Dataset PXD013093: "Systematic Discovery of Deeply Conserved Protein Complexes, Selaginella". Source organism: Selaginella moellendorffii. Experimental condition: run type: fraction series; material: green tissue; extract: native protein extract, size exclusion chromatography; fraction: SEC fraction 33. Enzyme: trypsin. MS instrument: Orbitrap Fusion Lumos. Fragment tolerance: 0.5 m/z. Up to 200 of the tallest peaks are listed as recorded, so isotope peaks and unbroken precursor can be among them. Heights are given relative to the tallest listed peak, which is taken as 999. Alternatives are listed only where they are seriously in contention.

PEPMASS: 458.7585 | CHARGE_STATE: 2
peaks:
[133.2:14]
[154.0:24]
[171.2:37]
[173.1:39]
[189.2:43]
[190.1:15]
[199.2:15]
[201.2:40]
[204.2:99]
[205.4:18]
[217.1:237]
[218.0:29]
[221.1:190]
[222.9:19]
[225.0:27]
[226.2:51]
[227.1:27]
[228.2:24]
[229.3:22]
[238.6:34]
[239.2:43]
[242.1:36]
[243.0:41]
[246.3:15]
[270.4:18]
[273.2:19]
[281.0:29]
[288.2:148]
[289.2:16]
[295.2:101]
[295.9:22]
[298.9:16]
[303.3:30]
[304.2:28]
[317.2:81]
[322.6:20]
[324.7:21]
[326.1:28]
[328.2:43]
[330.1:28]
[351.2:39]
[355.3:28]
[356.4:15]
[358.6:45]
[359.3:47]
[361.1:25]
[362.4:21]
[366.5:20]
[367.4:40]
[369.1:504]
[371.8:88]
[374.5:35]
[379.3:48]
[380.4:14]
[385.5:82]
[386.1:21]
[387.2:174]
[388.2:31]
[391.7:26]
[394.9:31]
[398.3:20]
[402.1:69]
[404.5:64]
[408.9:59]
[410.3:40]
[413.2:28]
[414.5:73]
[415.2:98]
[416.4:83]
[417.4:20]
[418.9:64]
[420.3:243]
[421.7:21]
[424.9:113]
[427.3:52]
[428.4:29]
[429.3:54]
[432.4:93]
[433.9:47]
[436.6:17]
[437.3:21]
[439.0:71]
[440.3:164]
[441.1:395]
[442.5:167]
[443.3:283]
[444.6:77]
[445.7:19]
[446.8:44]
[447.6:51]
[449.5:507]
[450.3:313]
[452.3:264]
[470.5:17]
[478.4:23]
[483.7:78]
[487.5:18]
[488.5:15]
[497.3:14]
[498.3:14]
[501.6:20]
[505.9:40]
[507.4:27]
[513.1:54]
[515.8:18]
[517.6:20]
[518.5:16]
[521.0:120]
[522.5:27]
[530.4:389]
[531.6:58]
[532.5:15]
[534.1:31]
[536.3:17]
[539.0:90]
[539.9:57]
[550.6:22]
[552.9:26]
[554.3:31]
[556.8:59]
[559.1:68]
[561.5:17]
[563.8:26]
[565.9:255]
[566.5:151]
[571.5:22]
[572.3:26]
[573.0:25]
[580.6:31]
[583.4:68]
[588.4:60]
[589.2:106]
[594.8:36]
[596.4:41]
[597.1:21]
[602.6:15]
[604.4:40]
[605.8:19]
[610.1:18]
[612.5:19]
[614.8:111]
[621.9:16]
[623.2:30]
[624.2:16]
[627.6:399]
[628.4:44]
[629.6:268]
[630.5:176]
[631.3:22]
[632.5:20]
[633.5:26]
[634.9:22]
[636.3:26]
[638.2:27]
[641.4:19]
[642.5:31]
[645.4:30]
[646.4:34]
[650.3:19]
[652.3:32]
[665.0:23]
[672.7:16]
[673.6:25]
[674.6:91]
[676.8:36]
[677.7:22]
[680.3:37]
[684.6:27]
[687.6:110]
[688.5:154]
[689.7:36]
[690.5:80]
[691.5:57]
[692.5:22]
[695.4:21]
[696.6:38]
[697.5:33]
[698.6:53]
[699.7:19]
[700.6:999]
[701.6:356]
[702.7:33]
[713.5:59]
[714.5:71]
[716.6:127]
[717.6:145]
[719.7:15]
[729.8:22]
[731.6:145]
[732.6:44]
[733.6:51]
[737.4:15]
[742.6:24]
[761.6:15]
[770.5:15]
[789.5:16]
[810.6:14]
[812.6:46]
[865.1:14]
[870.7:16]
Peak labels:
204.2 → y2
317.2 → y3
530.4 → y5
629.6 → y6
700.6 → y7
415.2 → y8 2+
217.1 → b2
288.2 → b3
387.2 → b4
713.5 → b7
449.5 → precursor-H2O 2+
388.2 → b4 isotope
701.6 → y7 isotope
What it could be:
#1 SEAVNVLGK [0.99]
Molecular formula: C39H69N11O14
Monoisotopic mass: 915.5025 Da
Error: -0.1 ppm
Explained intensity: 25%
Source protein: Clp R domain-containing protein (SELMODRAFT_68238, D8QWM9)
Residues: 58-66
Organism: Selaginella moellendorffii